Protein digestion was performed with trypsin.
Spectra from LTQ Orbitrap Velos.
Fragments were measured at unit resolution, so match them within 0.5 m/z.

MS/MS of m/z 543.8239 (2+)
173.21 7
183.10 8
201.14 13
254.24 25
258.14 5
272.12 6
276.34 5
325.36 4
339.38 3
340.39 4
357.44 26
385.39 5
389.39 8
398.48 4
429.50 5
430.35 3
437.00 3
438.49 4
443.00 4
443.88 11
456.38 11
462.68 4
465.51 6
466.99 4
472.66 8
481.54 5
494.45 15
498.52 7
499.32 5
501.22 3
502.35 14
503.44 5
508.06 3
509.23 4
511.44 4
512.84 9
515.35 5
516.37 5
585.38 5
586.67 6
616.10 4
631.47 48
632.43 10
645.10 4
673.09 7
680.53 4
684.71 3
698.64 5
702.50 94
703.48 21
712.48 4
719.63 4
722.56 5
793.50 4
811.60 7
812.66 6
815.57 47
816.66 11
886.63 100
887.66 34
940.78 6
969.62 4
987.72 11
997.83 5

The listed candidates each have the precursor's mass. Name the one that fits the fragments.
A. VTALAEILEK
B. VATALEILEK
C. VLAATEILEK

Option A. How many b and y ions does each candidate match? 18 for A, 13 for B and 11 for C.

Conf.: confident
Peak identities:
173.21 → a2
183.10 → b2-H2O
201.14 → b2
254.24 → b3-H2O
258.14 → y2-H2O
276.34 → y2
357.44 → a4
385.39 → b4
389.39 → y3
443.88 → y8++
456.38 → b5
494.45 → y9++
502.35 → y4
503.44 → y4 isotope
585.38 → b6
631.47 → y5
632.43 → y5 isotope
680.53 → b7-H2O
698.64 → b7
702.50 → y6
703.48 → y6 isotope
793.50 → b8-H2O
811.60 → b8
815.57 → y7
816.66 → y7 isotope
886.63 → y8
887.66 → y8 isotope
969.62 → y9-H2O
987.72 → y9